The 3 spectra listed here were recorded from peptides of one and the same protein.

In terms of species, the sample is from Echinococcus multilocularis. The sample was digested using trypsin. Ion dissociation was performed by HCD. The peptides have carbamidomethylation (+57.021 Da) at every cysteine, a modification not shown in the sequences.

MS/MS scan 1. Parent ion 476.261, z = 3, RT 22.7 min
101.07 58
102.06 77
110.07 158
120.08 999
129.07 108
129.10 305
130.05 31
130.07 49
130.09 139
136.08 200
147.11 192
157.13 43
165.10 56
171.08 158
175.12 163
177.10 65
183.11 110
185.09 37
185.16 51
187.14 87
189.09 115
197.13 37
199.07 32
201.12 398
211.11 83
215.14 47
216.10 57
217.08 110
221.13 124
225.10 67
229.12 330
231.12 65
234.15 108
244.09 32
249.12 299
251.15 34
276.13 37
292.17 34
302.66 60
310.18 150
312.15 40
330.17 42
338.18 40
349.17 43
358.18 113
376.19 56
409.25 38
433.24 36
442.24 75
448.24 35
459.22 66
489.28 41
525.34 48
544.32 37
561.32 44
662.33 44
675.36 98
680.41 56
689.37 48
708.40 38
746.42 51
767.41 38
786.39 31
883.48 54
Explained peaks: Imm-H (110.07), y(1)-H2O (129.10), y(1)-NH3 (130.09), Imm-Y (136.08), y(1) (147.11), a(2) (189.09), b(2)-H2O (199.07), b(2) (217.08), y(2)-H2O (292.17), y(2) (310.18), b(3)-H2O (312.15), internal LHS (338.18), y(3) (409.25), y(7)-H2O²⁺ (433.24), y(7)²⁺ (442.24), y(6) (746.42), y(7) (883.48)
Shortlist:
1. TDLTLHSHIVYK: firm

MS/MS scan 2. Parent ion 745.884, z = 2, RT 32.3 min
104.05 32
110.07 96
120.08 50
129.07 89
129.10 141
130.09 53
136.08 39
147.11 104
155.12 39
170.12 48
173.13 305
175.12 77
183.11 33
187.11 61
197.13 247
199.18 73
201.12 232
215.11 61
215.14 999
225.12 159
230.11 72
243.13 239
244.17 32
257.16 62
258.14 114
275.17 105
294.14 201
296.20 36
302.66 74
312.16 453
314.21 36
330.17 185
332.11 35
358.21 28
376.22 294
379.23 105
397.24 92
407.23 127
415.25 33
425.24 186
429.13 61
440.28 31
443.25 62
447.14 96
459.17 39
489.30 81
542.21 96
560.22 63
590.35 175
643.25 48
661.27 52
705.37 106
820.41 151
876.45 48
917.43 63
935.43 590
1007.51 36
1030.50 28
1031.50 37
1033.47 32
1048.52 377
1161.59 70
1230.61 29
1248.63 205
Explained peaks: y(1)-H2O (129.10), y(1)-NH3 (130.09), y(1) (147.11), internal IS-CO (173.13), internal IS-H2O (183.11), internal IS (201.12), a(2) (215.14), b(2)-H2O (225.12), internal TQ (230.11), b(2) (243.13), y(2)-H2O (257.16), y(2)-NH3 (258.14), y(2) (275.17), internal ISL-H2O (296.20), b(3)-H2O (312.16), internal ISL (314.21), b(3) (330.17), internal DDT (332.11), y(3)-H2O (358.21), y(3) (376.22), a(4) (415.25), b(4)-H2O (425.24), b(4) (443.25), internal DDDT (447.14), internal IDDD (459.17), y(4) (489.30), y(5) (590.35), y(6) (705.37), y(7) (820.41), y(8)-H2O (917.43), y(8) (935.43), y(9)-H2O (1030.50), y(9)-NH3 (1031.50), y(9) (1048.52), y(11) (1248.63)
Shortlist:
1. EISLIDDDTLTQK: firm

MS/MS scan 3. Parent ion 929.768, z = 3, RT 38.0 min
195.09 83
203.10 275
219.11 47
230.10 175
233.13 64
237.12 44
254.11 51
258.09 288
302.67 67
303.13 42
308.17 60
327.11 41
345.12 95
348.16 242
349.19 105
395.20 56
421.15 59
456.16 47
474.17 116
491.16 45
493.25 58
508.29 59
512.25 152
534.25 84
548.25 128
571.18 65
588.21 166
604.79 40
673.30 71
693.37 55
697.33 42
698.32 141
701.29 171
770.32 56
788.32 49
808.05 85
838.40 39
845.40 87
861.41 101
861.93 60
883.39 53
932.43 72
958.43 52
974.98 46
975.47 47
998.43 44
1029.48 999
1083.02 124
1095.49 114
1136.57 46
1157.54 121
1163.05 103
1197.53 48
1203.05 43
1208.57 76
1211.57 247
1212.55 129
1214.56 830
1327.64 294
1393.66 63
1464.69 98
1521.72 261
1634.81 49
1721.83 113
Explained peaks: internal GH (195.09), b(2) (203.10), internal PC-CO (230.10), internal PC (258.09), internal IGH (308.17), internal PCS-H2O (327.11), internal PCS (345.12), b(3)-H2O (348.16), internal SIGH (395.20), internal YPC (421.15), internal PCSE (474.17), internal CSEN (491.16), y(4) (512.25), internal PCSEN (588.21), y(5) (698.32), internal PCSENI (701.29), y(21)³⁺ (808.05), y(6) (845.40), y(15)²⁺ (861.41), y(7) (932.43), y(17)²⁺ (974.98), y(8) (1029.48), y(19)²⁺ (1083.02), y(9) (1157.54), y(20)²⁺ (1163.05), y(10)-NH3 (1197.53), y(21)-NH3²⁺ (1203.05), y(21)²⁺ (1211.57), y(10) (1214.56), y(11) (1327.64), y(12) (1464.69), y(13) (1521.72), y(14) (1634.81), y(15) (1721.83)
Shortlist:
1. TTYPCSENISIGHIGQPSFWYSSR: firm

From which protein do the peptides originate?
THAP domain containing protein 4 (EmuJ_000567400, A0A068Y7V7).

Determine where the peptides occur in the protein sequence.
TTYPCSENISIGHIGQPSFWYSSR (36-59), EISLIDDDTLTQK (134-146), TDLTLHSHIVYK (155-166).

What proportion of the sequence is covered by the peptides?
A total of 49 of 177 residues (28%).